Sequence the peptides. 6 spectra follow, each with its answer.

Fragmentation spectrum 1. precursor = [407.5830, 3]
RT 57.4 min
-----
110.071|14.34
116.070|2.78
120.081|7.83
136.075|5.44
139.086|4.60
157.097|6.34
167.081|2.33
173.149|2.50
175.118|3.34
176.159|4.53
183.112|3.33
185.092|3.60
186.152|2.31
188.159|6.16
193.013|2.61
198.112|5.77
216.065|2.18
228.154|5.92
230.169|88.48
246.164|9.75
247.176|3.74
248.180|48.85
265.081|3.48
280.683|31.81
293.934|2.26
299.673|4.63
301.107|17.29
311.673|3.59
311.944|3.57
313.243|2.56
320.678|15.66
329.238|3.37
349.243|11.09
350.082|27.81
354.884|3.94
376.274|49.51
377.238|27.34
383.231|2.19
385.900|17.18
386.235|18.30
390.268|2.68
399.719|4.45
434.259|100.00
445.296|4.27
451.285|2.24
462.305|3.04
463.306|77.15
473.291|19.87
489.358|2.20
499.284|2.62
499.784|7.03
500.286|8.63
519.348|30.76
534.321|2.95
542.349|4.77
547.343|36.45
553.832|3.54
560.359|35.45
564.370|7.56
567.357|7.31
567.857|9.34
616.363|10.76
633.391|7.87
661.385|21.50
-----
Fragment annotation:
376.274: y1 +K[TMT6plex]
463.306: y2 +S
560.359: y3 +P
280.683: y3^2
377.238: b1 +[TMT6plex]-F
434.259: b2 +G
547.343: b3 +L
661.385: b4 +N
445.296: y2-H2O
542.349: y3-H2O
349.243: a1
519.348: a3
633.391: a4
157.097: int(PS-CO)
167.081: int(PS-H2O)
185.092: int(PS)
120.081: imm(F)
230.169: cleaved tag
Rank 1: [TMT6plex]-FGLNPSK[TMT6plex]
Confidence: secure

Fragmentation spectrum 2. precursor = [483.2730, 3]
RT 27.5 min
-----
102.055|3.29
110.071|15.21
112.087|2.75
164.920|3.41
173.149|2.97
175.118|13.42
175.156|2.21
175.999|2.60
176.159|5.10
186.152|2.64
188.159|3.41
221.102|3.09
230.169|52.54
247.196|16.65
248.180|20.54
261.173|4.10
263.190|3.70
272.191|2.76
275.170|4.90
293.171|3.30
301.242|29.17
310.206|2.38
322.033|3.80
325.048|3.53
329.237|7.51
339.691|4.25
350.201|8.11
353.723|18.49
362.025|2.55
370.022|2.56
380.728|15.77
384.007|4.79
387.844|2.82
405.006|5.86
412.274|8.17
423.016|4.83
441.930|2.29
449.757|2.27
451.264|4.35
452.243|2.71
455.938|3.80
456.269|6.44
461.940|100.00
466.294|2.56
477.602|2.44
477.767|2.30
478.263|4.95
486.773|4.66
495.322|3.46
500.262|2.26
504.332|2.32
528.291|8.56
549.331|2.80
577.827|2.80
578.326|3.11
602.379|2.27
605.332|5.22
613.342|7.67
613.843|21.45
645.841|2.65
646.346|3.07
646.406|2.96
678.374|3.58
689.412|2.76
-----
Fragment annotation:
175.118: y1 +R
310.206: y3^2 +SK[TMT6plex]
353.723: y4^2 +S
486.773: y6^2 +HE
329.237: b1 +[TMT6plex]-V
602.379: y3-NH3
689.412: y4-NH3
477.767: y6-H2O^2
478.263: y6-NH3^2
412.274: b2-CH4SO
549.331: b3-CH4SO
678.374: b4-CH4SO
301.242: a1
461.940: parent-CH4SO^3
477.602: parent-NH3^3
102.055: imm(E)
110.071: imm(H)
112.087: imm(R-NH3)
230.169: cleaved tag
Rank 1: [TMT6plex]-VM[Oxidation]HESSK[TMT6plex]R
Confidence: secure

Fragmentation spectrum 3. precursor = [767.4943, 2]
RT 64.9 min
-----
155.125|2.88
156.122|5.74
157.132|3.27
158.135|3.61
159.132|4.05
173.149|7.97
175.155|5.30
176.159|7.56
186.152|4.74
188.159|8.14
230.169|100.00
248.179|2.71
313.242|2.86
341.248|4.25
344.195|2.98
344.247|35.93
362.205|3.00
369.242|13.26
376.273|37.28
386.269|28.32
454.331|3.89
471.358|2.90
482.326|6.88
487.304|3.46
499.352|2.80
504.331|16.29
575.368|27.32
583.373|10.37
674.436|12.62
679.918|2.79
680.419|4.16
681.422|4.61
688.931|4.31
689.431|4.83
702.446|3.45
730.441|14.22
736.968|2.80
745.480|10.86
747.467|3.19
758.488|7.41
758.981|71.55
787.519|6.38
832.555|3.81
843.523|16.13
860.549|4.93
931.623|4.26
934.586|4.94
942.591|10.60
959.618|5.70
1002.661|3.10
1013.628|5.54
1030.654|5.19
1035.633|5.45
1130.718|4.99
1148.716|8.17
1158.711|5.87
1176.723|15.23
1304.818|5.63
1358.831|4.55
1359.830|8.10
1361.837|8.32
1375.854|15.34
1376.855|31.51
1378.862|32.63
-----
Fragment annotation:
376.273: y1 +K[TMT6plex]
504.331: y2 +Q
575.368: y3 +A
674.436: y4 +V
787.519: y5 +L
934.586: y6 +F
1035.633: y7 +T
1148.716: y8 +L
386.269: b1 +[TMT6plex]-R
499.352: b2 +L
747.467: b4 +TF
860.549: b5 +L
959.618: b6 +V
1030.654: b7 +A
1158.711: b8 +Q
487.304: y2-NH3
482.326: b2-NH3
583.373: b3-NH3
730.441: b4-NH3
843.523: b5-NH3
942.591: b6-NH3
1013.628: b7-NH3
471.358: a2
832.555: a5
931.623: a6
1002.661: a7
1130.718: a8
758.488: parent-H2O^2
758.981: parent-NH3^2
344.195: int(LTF-H2O)
362.205: int(LTF)
230.169: cleaved tag
Rank 1: [TMT6plex]-RLTFLVAQK[TMT6plex]
Confidence: secure

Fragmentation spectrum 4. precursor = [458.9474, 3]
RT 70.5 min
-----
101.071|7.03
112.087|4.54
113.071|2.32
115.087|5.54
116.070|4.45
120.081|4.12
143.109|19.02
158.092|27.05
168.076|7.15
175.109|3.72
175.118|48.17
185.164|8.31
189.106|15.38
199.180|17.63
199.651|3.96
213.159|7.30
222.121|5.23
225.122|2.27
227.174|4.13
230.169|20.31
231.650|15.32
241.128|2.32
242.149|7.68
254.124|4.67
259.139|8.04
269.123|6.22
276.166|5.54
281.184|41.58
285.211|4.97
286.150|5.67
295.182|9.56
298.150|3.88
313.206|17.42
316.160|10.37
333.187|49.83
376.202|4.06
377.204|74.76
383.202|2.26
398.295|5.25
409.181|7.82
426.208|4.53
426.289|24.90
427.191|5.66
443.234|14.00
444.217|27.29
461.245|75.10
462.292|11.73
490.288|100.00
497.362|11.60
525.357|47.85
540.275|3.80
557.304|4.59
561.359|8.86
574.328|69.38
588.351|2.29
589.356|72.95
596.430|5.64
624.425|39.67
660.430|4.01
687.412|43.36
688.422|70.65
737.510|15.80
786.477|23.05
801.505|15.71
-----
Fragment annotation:
175.118: y1 +R
276.166: y2 +T
333.187: y3 +G
461.245: y4 +Q
574.328: y5 +L
687.412: y6 +L
786.477: y7 +V
377.204: b1 +[TMT6plex]-M[Oxidation]
490.288: b2 +L
589.356: b3 +V
688.422: b4 +V
801.505: b5 +L
158.092: y1-NH3
259.139: y2-NH3
316.160: y3-NH3
443.234: y4-H2O
444.217: y4-NH3
222.121: y4-H2O^2
557.304: y5-NH3
426.289: b2-CH4SO
525.357: b3-CH4SO
624.425: b4-CH4SO
737.510: b5-CH4SO
462.292: a2
561.359: a3
660.430: a4
185.164: int(LV-CO)
199.180: int(LL-CO)
213.159: int(LV)
227.174: int(LL)
242.149: int(LQ)
101.071: imm(Q)
112.087: imm(R-NH3)
230.169: cleaved tag
Rank 1: [TMT6plex]-M[Oxidation]LVVLLQGTR
Confidence: secure

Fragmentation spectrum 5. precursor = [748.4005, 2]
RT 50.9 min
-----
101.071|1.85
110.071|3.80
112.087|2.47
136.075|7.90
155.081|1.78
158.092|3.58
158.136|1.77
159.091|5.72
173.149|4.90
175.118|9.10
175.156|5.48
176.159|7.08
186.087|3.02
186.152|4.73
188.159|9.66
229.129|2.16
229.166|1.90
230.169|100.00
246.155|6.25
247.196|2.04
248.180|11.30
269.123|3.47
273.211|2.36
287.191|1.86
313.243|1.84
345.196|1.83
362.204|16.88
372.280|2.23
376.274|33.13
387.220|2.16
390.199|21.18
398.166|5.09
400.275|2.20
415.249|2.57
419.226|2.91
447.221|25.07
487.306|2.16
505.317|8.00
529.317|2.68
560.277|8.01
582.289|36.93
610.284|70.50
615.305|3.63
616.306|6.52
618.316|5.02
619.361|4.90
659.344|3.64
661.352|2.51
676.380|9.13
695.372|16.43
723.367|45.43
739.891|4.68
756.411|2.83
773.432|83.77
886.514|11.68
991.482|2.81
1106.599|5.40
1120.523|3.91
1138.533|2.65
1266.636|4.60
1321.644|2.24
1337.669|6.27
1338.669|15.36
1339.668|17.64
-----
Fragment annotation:
376.274: y1 +K[TMT6plex]
505.317: y2 +E
619.361: y3 +N
676.380: y4 +G
773.432: y5 +P
387.220: y5^2
886.514: y6 +L
1106.599: y8 +GY
390.199: b1 +[TMT6plex]-C[Carbamidomethyl]
447.221: b2 +G
610.284: b3 +Y
723.367: b4 +L
991.482: b7 +PGN
1120.523: b8 +E
487.306: y2-H2O
756.411: y5-NH3
362.204: a1
419.226: a2
582.289: a3
695.372: a4
739.891: parent-NH3^2
155.081: int(PG)
269.123: int(PGN)
398.166: int(PGNE)
136.075: imm(Y)
230.169: cleaved tag
Rank 1: [TMT6plex]-C[Carbamidomethyl]GYLPGNEK[TMT6plex]
Confidence: secure

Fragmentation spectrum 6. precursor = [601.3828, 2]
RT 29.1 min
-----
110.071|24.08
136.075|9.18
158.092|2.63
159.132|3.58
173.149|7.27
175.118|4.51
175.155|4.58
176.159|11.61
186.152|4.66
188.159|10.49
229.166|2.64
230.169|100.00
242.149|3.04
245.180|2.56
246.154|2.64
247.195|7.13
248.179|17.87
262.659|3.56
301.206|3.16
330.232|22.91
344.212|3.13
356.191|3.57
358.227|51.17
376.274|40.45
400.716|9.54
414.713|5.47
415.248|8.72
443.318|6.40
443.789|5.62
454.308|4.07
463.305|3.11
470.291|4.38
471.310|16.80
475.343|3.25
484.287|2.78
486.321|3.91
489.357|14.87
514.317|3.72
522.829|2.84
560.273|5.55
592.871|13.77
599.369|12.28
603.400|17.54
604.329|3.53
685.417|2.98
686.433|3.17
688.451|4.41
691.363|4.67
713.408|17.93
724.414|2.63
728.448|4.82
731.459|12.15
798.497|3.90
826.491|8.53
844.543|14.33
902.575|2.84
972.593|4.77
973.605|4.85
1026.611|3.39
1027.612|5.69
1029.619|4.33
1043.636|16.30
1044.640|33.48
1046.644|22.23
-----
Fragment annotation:
376.274: y1 +K[TMT6plex]
489.357: y2 +L
688.451: y4 +AQ
844.543: y6 +GV
358.227: b1 +[TMT6plex]-Q
415.248: b2 +G
514.317: b3 +V
713.408: b5 +AQ
826.491: b6 +L
330.232: a1
486.321: a3
685.417: a5
798.497: a6
592.871: parent-NH3^2
356.191: int(GVAQ)
230.169: cleaved tag
Rank 1: [TMT6plex]-QGVAQLK[TMT6plex]
Confidence: probable

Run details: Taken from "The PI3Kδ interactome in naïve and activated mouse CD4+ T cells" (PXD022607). In terms of species, the sample is from Mus musculus. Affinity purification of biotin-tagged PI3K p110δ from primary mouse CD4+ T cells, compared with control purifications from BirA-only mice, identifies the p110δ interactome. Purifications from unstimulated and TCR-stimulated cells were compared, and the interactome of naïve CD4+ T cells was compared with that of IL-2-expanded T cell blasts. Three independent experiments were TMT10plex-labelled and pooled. Experimental condition: material: CD4+ T cell blasts; extract: streptavidin affinity purification; mixed: p110δ-AviTag vs control pull-down, unstimulated vs TCR-stimulated. enzyme=trypsin. Acquisition details: instrument Q Exactive Plus, fragmentation HCD.